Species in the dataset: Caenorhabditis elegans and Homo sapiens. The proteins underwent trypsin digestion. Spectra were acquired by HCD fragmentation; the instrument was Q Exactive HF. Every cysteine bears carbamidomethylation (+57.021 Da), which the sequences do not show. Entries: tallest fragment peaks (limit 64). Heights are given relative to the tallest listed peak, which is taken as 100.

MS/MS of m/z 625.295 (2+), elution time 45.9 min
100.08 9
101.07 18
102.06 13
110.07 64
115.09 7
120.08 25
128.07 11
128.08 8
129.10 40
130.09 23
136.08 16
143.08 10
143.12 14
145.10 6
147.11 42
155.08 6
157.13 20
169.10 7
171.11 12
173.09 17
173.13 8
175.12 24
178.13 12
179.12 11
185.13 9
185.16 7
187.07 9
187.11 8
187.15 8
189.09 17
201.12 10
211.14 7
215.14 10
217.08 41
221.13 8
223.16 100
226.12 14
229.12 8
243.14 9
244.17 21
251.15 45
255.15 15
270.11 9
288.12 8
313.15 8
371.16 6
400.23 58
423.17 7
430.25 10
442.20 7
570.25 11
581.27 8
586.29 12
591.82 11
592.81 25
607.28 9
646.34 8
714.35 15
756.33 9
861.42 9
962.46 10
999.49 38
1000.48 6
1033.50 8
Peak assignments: {"175.12": "y1 +R", "400.23": "y4 +PAG", "586.29": "y6 +AD", "714.35": "y7 +Q", "861.42": "y8 +F", "962.46": "y9 +T", "1033.50": "y10 +A", "217.08": "b2 +SE", "288.12": "b3 +A", "270.11": "b3-18", "371.16": "b4-18", "189.09": "a2", "226.12": "int PAG", "101.07": "imm. Q", "102.06": "imm. E", "120.08": "imm. F"}
Proposed sequence: SEATFQADPAGR (prob. 0.99)
PTMs: none; Elemental formula: C52H80N16O20; Monoisotopic mass: 1248.5735 Da; Matched intensity: 27%; Cleavages seen: 7 of 11; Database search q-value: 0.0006; Species: Caenorhabditis elegans